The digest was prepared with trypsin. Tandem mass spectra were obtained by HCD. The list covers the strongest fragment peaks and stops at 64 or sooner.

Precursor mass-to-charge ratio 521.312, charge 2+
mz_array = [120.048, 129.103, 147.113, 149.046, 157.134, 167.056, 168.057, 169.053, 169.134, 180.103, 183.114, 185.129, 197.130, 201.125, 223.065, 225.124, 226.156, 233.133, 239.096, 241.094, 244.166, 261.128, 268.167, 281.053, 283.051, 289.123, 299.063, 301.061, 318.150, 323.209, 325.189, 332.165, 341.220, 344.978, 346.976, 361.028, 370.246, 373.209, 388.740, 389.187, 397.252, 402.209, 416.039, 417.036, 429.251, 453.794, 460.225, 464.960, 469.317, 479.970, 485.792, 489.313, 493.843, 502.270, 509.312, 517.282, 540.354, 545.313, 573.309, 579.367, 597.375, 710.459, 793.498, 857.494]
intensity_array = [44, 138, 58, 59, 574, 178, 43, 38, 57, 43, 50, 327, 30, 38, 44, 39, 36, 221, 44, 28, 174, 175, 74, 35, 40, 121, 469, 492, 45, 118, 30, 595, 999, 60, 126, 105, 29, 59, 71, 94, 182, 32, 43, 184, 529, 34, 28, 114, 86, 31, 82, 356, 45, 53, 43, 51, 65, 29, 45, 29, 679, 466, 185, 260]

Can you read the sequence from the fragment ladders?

The uncharged mass of the precursor at m/z 521.312 (2+) is 1040.609 Da.

y ions in order from the C-terminus, measured from water plus a proton (19.018):
y1 147.113: +128.095 = K
y2 244.166: +97.053 = P
y3 341.220: +97.054 = P
y4 469.317: +128.097 = K
y5 540.354: +71.037 = A
y6 597.375: +57.021 = G
y7 710.459: +113.084 = L/I
y8 857.494: +147.035 = M(+15.99)
Beyond the last y ion, up to the whole peptide (MH+): 184.12 = possibly A + L/I (order not shown)

Starting from a proton (1.007), the b series reads from the N-terminus:
b2 185.129: +184.122 = possibly A + L/I (order not shown)
b3 332.165: +147.036 = M(+15.99)
b5 502.270: +170.105 = possibly A + V, or G + L/I (order not shown)
b6 573.309: +71.039 = A

Putting the steps together: [184.122 Da]M(+15.99)LGAKPPK. This is not a full sequence. L is written for L/I.

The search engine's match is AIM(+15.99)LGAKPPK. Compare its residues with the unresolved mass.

AI accounts for the 184.122 gap (calc. 184.121).
Peptide mass: 1040.605 Da (calculated).

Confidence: confident
Identified fragments: y1 147.113; y2 244.166; y3 341.220; y4 469.317; y5 540.354; y6 597.375; y7 710.459; y8 857.494; y8²⁺ 429.251; y9²⁺ 485.792; b2 185.129; b3 332.165; b5 502.270; b6 573.309; y1-H2O 129.103; y2-H2O 226.156; y3-H2O 323.209; y8-CH4SO 793.498; y8-CH4SO²⁺ 397.252; y9-CH4SO²⁺ 453.794; b3-CH4SO 268.167; b6-CH4SO 509.312; a2 157.134; a6 545.313; prec-CH4SO²⁺ 489.313; int IM(+15.99)-CO 233.133; int IM(+15.99) 261.128; int M(+15.99)LG 318.150; int LGAK 370.246; int M(+15.99)LGA 389.187